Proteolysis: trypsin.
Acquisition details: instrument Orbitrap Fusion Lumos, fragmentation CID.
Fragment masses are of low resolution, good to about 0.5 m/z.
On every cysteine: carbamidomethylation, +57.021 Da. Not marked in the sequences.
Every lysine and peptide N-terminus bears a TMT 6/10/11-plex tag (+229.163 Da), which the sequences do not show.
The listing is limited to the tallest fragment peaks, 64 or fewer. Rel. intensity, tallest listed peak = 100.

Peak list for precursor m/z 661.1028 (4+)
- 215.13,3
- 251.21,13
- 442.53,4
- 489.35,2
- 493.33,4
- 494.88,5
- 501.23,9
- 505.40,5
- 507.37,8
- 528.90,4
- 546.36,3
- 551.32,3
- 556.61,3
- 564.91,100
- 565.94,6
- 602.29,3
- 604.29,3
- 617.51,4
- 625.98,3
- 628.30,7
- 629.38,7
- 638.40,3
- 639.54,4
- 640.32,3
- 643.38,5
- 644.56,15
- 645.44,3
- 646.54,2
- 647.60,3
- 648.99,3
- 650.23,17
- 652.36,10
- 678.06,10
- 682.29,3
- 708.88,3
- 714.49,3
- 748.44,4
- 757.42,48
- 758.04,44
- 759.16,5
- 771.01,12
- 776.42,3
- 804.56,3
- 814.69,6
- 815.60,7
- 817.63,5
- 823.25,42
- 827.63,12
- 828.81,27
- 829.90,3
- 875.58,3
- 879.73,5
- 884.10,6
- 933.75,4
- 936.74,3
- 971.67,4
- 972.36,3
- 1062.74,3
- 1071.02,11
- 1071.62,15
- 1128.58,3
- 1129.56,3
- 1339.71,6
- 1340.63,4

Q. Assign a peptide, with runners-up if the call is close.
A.
- RDPTANEDPEWILVEKDR (99%)

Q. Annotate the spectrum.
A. b2++ (251.21) | b2 (501.23) | b7++ (507.37) | b8++ (564.91) | y8++ (644.56) | y3 (647.60) | b10++ (678.06) | y10++ (757.42) | b11++ (771.01) | y4 (776.42) | b17+++ (823.25) | b12++ (827.63) | y5 (875.58) | y12++ (879.73) | b13++ (884.10) | b14++ (933.75) | y13++ (936.74) | y16++ (1071.02)

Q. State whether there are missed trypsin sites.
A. Cleavage did not occur after R1 and K16; the total is 2.

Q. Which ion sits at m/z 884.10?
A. The annotation at m/z 884.10 is b13++, which stands for the first 13 residues (RDPTANEDPEWIL), charge 2+.